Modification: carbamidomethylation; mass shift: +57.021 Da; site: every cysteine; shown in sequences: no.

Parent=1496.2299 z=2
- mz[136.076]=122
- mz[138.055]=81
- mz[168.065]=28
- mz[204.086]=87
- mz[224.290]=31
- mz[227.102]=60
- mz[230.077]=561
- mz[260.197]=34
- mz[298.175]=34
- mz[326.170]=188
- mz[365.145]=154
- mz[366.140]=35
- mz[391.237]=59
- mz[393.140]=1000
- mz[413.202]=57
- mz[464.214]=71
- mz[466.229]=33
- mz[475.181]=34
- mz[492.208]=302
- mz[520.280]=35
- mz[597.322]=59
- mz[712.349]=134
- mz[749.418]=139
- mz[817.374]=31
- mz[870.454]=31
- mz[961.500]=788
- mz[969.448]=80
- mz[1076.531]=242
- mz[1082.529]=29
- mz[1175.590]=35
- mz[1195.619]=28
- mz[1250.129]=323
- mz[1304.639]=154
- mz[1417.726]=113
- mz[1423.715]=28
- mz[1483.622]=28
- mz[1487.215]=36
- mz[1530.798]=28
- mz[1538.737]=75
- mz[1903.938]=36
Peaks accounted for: 260.197: y2; 391.237: y3; 520.280: y4; 749.418: y6; 961.500: y8; 1076.531: y9; 1175.590: y10; 1304.639: y11; 1417.726: y12; 1530.798: y13; 1250.129: y22++; 230.077: b2; 393.140: b3; 492.208: b4; 817.374: b7; 475.181: b4-NH3; 365.145: a3; 464.214: a4; 1487.215: parent-NH3++; 227.102: int PE; 326.170: int VPE; 413.202: int PEVS; 597.322: int PEVSAL; 136.076: Y immonium
Ranking:
  DNYVPEVSALDQEIIEVDPDTKEMLK with an M+1 precursor, probability 90%
Modifications: none; Calculated mass: 2989.4478 Da; Explained intensity: 85%; From protein: Small ribosomal subunit protein eS17 (RPS17, P08708); Species: Homo sapiens; Observed mass: 2990.445 Da (M+1 peak); Stretches of unproven order: D1-N2, P5-V7, S8-E13, P19-D20, T21-K22, L25-K26

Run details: Source organism: Homo sapiens. Proteins were digested with trypsin. Fragmentation used: HCD.